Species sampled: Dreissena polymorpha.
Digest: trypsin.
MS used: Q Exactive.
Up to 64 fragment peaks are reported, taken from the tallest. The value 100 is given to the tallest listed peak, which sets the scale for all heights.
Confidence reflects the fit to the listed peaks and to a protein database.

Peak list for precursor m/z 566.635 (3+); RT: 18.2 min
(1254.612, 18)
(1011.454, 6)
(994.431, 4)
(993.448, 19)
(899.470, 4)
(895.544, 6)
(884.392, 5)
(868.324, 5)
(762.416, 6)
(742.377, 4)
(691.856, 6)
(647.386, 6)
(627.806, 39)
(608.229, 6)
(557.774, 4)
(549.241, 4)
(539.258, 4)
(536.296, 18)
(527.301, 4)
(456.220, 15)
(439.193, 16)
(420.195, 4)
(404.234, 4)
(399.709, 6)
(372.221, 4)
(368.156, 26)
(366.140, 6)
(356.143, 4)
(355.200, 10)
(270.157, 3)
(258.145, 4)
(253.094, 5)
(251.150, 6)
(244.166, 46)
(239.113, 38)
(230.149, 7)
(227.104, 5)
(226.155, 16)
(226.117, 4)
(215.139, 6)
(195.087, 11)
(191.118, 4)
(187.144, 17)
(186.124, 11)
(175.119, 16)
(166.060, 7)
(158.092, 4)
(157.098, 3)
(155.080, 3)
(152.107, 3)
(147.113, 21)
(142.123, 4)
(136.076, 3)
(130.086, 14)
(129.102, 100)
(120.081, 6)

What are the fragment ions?
129.102 [y1-H2O], 244.166 [y2], 627.806 [y10++], 147.113 [y1], 1254.612 [y10], 187.144 [a2], 226.155 [y2-H2O], 130.086 [y1-NH3], 355.200 [y3-NH3], 608.229 [internal PEEHD], 762.416 [y6], 120.081 [Imm-F], 691.856 [y11++], 215.139 [b2], 647.386 [y5], 899.470 [y7], 356.143 [internal PEE], 742.377 [y12++], 372.221 [y3]

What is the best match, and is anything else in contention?
ITTKPEEHDFKQPK
ID confidence: almost certain

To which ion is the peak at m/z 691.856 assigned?
Peak m/z 691.856 -> y11++: the last 11 residues (KPEEHDFKQPK), charge 2+.